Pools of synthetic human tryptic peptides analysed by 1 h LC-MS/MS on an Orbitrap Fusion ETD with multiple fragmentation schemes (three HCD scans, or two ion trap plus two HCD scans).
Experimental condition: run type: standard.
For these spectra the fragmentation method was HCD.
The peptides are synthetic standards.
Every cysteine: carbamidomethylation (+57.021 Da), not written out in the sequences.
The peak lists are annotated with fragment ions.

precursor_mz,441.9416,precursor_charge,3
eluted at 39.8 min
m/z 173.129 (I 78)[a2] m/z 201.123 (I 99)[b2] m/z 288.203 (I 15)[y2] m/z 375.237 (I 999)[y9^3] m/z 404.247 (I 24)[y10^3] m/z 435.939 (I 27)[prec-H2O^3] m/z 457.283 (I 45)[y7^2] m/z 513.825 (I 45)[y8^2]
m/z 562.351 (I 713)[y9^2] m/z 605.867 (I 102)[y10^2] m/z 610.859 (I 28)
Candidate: LSPLVRLQELR (confidence 99%)
Modifications: none; Molecular formula: C59H106N18O16; Precursor error: -0.3 ppm; Precursor neutral mass: 1322.803 Da